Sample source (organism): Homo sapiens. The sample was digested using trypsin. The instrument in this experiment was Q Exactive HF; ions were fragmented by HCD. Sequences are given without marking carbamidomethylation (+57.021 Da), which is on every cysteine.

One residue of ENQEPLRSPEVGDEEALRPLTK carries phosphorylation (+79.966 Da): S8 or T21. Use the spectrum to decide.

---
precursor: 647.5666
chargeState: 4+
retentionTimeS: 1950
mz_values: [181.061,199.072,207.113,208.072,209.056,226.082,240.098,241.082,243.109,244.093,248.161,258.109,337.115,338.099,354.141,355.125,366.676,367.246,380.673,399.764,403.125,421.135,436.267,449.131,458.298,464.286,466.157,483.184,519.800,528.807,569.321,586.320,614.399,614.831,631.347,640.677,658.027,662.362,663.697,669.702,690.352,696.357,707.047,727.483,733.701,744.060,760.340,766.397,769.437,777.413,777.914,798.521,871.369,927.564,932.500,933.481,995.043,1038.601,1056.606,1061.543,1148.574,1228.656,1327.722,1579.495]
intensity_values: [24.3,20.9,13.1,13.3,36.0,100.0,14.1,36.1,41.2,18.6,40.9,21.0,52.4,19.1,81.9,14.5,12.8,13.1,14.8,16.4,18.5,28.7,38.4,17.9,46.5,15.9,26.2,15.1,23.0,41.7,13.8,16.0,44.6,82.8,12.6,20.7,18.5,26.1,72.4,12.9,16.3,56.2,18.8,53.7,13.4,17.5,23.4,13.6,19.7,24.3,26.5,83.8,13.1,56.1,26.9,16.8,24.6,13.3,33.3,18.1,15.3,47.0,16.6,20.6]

The peptide is ENQEPLRS(ph)PEVGDEEALRPLTK; the site is S8. The ion evidence from y11 2+ at 614.831, y7 at 798.521 and y8 at 927.564 matches a modified S8 and not a modification on T21.

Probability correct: 99%
Peak assignments: b2-H2O = 226.082, y7 = 798.521, y11 2+ = 614.831, b3-H2O = 354.141, y18 3+ = 696.357, y8 = 927.564, y6 = 727.483, y11 = 1228.656, y4 = 458.298, y5 = 614.399, y9 2+ = 528.807, int(NQ) = 243.109, y2 = 248.161, y9 = 1056.606, y14 2+ isotope = 777.914, y18-H3PO4 2+ = 995.043, y14 2+ = 777.413, int(PLRS(ph)PE) = 760.340, y9-H2O 2+ = 519.800, int(QE) = 258.109, b2 = 244.093, y12 = 1327.722, y7 2+ = 399.764, y10 2+ = 586.320, y8 2+ = 464.286, b4-H2O = 483.184, b3-NH3 = 355.125, int(QE-H2O) = 240.098, y9-H2O = 1038.601, int(PLR) = 367.246